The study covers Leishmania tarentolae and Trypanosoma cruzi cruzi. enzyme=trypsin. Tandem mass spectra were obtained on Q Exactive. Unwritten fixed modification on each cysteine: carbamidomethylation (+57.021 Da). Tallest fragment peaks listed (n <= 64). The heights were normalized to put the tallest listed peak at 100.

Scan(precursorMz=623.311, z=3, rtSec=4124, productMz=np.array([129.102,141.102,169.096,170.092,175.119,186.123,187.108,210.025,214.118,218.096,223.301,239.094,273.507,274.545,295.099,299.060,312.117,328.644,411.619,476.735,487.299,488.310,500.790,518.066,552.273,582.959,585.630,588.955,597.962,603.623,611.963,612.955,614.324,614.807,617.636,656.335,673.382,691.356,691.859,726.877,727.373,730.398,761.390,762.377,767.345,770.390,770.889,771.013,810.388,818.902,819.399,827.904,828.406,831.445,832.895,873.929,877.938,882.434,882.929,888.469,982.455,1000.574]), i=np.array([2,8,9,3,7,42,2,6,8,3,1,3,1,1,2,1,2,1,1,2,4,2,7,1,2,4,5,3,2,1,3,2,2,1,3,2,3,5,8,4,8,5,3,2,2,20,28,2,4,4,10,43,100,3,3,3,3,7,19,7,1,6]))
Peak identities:
175.119 → y1
186.123 → a2
214.118 → b2
312.117 → b3-NH3
487.299 → y4
552.273 → y15 3+
617.636 → p-NH3 3+
673.382 → y5
691.356 → y12 2+
691.859 → y12 2+ 13C
726.877 → y13 2+
730.398 → y6
761.390 → y14-H2O 2+
770.390 → y14 2+
770.889 → y14 2+ 13C
818.902 → y15-H2O 2+
819.399 → y15-NH3 2+
827.904 → y15 2+
831.445 → y7
888.469 → y8
Suggested sequence: NVDSAAREHGTGWAQLR
Est. probability: 0.99
Alternative assignments: none
Modifications: none
Elemental formula: C78H122N28O26
Intensity explained: 46%
Backbone bonds with an ion: 10 of 16
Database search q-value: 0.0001
Neutral mass: 1866.911 Da
Order taken from the database: N1-V2, A6-H9, A14-L16